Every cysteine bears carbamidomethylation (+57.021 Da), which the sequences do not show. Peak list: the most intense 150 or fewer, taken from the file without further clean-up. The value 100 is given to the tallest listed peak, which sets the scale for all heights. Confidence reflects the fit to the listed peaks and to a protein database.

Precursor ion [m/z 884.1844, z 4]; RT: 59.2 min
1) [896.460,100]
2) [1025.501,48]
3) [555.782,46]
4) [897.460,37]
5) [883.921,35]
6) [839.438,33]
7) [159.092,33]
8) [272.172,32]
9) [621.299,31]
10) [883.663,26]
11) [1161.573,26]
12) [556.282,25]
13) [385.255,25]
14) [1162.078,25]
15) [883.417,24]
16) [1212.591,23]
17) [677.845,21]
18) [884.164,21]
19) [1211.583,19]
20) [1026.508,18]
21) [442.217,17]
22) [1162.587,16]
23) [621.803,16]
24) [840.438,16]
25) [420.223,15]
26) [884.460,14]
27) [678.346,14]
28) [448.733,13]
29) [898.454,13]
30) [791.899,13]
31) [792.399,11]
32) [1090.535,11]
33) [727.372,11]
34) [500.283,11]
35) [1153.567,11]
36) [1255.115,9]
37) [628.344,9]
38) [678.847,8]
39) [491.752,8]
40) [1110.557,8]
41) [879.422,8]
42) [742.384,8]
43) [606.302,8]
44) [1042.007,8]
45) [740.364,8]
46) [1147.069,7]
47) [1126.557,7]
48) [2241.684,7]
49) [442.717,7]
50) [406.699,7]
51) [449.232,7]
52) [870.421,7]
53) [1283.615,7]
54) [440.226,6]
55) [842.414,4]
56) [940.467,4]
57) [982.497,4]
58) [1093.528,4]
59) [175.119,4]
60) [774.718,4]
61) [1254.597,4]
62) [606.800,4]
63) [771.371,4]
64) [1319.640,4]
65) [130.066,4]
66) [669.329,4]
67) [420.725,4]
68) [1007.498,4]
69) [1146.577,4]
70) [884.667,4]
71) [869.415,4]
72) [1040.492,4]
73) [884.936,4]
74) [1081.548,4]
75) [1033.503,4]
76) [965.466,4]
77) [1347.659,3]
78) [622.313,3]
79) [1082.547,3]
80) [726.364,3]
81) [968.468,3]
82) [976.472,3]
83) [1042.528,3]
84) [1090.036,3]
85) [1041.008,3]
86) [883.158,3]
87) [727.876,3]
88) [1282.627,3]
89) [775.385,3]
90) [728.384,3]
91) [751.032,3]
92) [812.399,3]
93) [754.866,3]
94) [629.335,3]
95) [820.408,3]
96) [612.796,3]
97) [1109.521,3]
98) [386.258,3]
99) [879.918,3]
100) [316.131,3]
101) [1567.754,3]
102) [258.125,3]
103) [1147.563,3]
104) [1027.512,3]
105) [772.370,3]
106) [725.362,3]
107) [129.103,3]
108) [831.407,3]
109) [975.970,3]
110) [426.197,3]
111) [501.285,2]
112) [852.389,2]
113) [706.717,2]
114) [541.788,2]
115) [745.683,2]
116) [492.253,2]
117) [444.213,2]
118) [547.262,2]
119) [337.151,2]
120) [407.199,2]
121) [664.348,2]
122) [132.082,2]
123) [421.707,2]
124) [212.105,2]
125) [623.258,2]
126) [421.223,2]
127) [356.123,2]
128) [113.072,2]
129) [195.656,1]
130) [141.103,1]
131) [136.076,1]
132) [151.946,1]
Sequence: (ac)-ARGDLEEAVQMLVEGKEEGPAAWEGPNQDLPR (confidence 90%)
Modifications: acetylation on the N-terminus
Molecular formula: C151H237N43O53S
Calculated monoisotopic mass: 3532.6893 Da
Error: +5.4 ppm
Bond coverage: 15 of 31
Species: Homo sapiens
Precursor neutral mass: 3532.708 Da
Fragment ions:
* 159.092 = immonium W
* 175.119 = y1
* 212.105 = PN internal
* 258.125 = AW internal
* 272.172 = y2
* 316.131 = WE internal
* 385.255 = y3
* 386.258 = y3 iso1
* 420.223 = y7 2+
* 420.725 = y7 2+ iso1
* 421.223 = y7 2+ iso2
* 440.226 = y8-NH3 2+
* 444.213 = EGKE internal
* 448.733 = y8 2+
* 449.232 = y8 2+ iso1
* 500.283 = y4
* 501.285 = y4 iso1
* 547.262 = b10-H2O 2+
* 606.302 = y10 2+
* 606.800 = y10 2+ iso1
* 612.796 = b11-H2O 2+
* 628.344 = y5
* 669.329 = b12-H2O 2+
* 725.362 = y6-NH3
* 742.384 = y6
* 839.438 = y7
* 840.438 = y7 iso1
* 896.460 = y8
* 897.460 = y8 iso1
* 940.467 = b17-H2O 2+
* 965.466 = b9-H2O
* 975.970 = y18 2+
* 976.472 = y18 2+ iso1
* 1007.498 = y9-H2O
* 1025.501 = y9
* 1026.508 = y9 iso1
* 1027.512 = y9 iso2
* 1033.503 = b19-H2O 2+
* 1040.492 = y19 2+
* 1090.036 = y20 2+
* 1093.528 = b10-H2O
* 1126.557 = b21 2+
* 1146.577 = y21 2+
* 1147.069 = y21 2+ iso1
* 1147.563 = y21 2+ iso2
* 1153.567 = b22-NH3 2+
* 1211.583 = y10
* 1212.591 = y10 iso1
* 1255.115 = b23 2+
* 1282.627 = y11
* 1319.640 = b24 2+

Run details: Species of origin: Homo sapiens. The enzyme used for digestion was trypsin. Frag. method: HCD.